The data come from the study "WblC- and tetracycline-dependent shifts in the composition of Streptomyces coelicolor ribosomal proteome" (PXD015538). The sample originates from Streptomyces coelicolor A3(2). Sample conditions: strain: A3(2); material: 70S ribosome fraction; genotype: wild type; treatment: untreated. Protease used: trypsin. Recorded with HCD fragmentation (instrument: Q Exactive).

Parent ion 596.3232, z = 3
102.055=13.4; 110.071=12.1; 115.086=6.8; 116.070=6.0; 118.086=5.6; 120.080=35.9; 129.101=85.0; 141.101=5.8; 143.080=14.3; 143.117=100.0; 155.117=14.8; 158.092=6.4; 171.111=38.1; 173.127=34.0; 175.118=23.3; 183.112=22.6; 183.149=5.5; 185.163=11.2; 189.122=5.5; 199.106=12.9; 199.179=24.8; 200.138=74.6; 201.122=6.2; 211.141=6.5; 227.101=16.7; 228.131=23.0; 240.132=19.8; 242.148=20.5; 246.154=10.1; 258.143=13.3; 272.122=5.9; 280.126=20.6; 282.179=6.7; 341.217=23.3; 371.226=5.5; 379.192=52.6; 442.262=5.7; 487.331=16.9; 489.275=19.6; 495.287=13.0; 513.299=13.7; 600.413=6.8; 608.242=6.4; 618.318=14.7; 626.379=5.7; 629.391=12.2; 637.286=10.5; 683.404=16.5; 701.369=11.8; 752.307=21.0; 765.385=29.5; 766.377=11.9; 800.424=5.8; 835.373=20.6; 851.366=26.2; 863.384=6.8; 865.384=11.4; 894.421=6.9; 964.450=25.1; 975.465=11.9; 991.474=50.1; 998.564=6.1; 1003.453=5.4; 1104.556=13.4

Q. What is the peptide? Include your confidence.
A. GLAAEKLLPEFEGREK
Conf.: confident

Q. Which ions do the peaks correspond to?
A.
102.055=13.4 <imm E>; 110.071=12.1 <none>; 115.086=6.8 <none>; 116.070=6.0 <none>; 118.086=5.6 <none>; 120.080=35.9 <imm F>; 129.101=85.0 <y1-H2O>; 141.101=5.8 <none>; 143.080=14.3 <none>; 143.117=100.0 <a2>; 155.117=14.8 <none>; 158.092=6.4 <none>; 171.111=38.1 <b2>; 173.127=34.0 <none>; 175.118=23.3 <none>; 183.112=22.6 <none>; 183.149=5.5 <none>; 185.163=11.2 <none>; 189.122=5.5 <none>; 199.106=12.9 <none>; 199.179=24.8 <none>; 200.138=74.6 <none>; 201.122=6.2 <none>; 211.141=6.5 <none>; 227.101=16.7 <none>; 228.131=23.0 <none>; 240.132=19.8 <none>; 242.148=20.5 <b3>; 246.154=10.1 <none>; 258.143=13.3 <y2-H2O>; 272.122=5.9 <int. AAE>; 280.126=20.6 <none>; 282.179=6.7 <none>; 341.217=23.3 <none>; 371.226=5.5 <int. EKL>; 379.192=52.6 <none>; 442.262=5.7 <int. AEKL>; 487.331=16.9 <none>; 489.275=19.6 <y4>; 495.287=13.0 <none>; 513.299=13.7 <none>; 600.413=6.8 <none>; 608.242=6.4 <none>; 618.318=14.7 <y5>; 626.379=5.7 <none>; 629.391=12.2 <none>; 637.286=10.5 <none>; 683.404=16.5 <b7>; 701.369=11.8 <none>; 752.307=21.0 <none>; 765.385=29.5 <y6>; 766.377=11.9 <none>; 800.424=5.8 <y14-NH3++>; 835.373=20.6 <none>; 851.366=26.2 <none>; 863.384=6.8 <none>; 865.384=11.4 <none>; 894.421=6.9 <y7>; 964.450=25.1 <none>; 975.465=11.9 <none>; 991.474=50.1 <y8>; 998.564=6.1 <none>; 1003.453=5.4 <none>; 1104.556=13.4 <y9>

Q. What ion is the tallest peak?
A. m/z 143.117 is identified as a2, representing the first 2 residues (GL), charge 1+, minus CO.

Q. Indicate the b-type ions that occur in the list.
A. b2, b3 and b7.

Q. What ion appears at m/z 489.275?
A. That peak, m/z 489.275, is y4: the last 4 residues (GREK), charge 1+.